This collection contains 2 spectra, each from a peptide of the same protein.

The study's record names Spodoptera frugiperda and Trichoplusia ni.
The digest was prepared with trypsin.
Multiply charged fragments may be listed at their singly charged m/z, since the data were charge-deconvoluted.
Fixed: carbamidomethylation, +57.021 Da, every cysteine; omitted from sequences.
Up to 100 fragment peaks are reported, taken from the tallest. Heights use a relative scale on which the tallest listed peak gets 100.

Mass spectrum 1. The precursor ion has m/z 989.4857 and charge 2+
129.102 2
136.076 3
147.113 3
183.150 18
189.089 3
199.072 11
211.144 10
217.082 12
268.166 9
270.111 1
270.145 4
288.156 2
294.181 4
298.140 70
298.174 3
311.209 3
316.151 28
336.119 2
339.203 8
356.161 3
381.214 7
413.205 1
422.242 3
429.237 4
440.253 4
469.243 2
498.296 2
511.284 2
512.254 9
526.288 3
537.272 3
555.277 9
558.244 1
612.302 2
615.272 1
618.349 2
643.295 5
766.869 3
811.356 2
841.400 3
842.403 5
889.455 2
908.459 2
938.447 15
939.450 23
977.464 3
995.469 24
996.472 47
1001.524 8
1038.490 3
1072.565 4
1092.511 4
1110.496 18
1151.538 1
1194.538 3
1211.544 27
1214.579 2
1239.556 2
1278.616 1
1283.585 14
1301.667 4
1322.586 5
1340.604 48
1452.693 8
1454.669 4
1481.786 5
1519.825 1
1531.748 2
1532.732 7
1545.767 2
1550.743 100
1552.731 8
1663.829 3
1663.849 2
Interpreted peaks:
129.102,y1-H2O
147.113,y1
183.150,int(LP-CO)
189.089,a2
199.072,b2-H2O
211.144,int(LP)
217.082,b2
268.166,int(PLG)
270.111,int(DGP)
288.156,a3
294.181,y2
298.140,b3-H2O
316.151,b3
339.203,int(PLGA)
381.214,y3
429.237,b4
440.253,int(PLGAT)
498.296,a5
512.254,y4
526.288,b5
555.277,int(PLGATD)
558.244,int(PPTMM)
643.295,y5
841.400,y7
938.447,y8
977.464,y9-H2O
995.469,y9
1110.496,y10
1211.544,y11
1322.586,y13-NH3
1452.693,y14
Possible sequences: {"DTVLPLGATDGPPTMMSFK": "very high, 99%"}

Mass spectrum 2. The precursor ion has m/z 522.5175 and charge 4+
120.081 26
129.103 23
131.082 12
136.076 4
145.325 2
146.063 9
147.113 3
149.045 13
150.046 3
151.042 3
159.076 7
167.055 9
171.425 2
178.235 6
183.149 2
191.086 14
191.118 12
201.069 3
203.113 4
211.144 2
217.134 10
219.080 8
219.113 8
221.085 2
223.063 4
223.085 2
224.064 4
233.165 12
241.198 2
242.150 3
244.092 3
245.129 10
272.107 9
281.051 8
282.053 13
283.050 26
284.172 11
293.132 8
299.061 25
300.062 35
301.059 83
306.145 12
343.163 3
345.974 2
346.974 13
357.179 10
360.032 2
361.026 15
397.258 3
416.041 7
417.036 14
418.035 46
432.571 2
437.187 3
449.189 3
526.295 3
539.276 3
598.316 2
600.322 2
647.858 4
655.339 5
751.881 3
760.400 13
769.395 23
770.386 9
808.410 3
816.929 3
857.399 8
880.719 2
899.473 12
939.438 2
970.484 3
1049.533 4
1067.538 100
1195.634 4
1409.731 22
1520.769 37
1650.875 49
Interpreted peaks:
120.081,Imm-F
129.103,y1-H2O
131.082,int(SA-CO)
147.113,y1
159.076,int(SA)
183.149,int(PL-CO)
191.086,a2
191.118,int(AF-CO)
201.069,b2-H2O
211.144,int(PL)
219.080,b2
219.113,int(AF)
242.150,int(LQ)
244.092,int(QD)
272.107,b3-H2O
284.172,y2
306.145,int(SAF)
343.163,int(QDV)
357.179,int(LQD)
397.258,y3
437.187,b4
526.295,y4
598.316,y10^2
647.858,y11^2
655.339,y5
760.400,y13-H2O^2
769.395,y13^2
816.929,y14-H2O^2
857.399,y7
899.473,y15^2
970.484,y8
1049.533,y9-H2O
1067.538,y9
1195.634,y10
1409.731,y12
1520.769,y13-NH3
1650.875,y14
Possible sequences: {"MSAFLQDVKPLSDEELHK": "very high, 99%"}

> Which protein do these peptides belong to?
Serrate RNA effector molecule homolog (LOC113496972, A0A7E5VVN6, Trichoplusia ni).

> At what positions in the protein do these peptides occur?
DTVLPLGATDGPPTMMSFK (131-149), MSAFLQDVKPLSDEELHK (695-712).

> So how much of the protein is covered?
37/868 residues (4%).